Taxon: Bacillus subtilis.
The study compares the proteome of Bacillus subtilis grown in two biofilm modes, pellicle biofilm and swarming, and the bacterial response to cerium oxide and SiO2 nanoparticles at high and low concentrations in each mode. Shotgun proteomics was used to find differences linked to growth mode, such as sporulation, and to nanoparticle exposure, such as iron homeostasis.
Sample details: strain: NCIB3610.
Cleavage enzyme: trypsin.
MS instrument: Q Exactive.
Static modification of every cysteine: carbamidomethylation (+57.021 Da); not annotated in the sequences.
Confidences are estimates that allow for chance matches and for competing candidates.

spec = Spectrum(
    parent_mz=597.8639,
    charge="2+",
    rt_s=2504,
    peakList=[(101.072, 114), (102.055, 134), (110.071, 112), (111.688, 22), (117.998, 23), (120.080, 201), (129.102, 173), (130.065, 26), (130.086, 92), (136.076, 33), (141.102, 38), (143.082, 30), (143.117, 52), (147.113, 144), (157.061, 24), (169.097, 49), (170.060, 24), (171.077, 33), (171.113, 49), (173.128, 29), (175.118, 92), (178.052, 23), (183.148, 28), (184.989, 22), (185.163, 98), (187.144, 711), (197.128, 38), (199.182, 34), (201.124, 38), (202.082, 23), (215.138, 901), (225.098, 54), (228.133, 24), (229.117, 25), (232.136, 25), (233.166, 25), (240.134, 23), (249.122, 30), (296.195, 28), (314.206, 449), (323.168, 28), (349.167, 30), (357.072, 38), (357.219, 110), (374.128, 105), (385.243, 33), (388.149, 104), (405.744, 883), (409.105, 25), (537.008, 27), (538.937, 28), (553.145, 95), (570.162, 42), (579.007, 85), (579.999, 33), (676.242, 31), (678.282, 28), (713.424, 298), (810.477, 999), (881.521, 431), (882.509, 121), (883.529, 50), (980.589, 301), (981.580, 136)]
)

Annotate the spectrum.
| m/z | ion |
|---|---|
| 175.118 | y1 |
| 713.424 | y6 |
| 357.219 | y6++ |
| 810.477 | y7 |
| 405.744 | y7++ |
| 881.521 | y8 |
| 980.589 | y9 |
| 215.138 | b2 |
| 314.206 | b3 |
| 385.243 | b4 |
| 197.128 | b2-H2O |
| 296.195 | b3-H2O |
| 187.144 | a2 |
| 141.102 | int(AP-CO) |
| 143.117 | int(VA-CO) |
| 169.097 | int(AP) |
| 171.113 | int(VA) |
| 228.133 | int(NL) |

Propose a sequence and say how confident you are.
TLVAPPLTNLR
Assignment confidence: 99%

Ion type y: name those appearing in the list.
y1, y6, y7, y8 and y9.

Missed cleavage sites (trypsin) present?
No missed sites.

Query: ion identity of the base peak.
The signal at m/z 810.477 corresponds to y7, namely the last 7 residues (PPLTNLR), charge 1+.

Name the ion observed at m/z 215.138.
The ion b2 accounts for m/z 215.138: the first 2 residues (TL), charge 1+.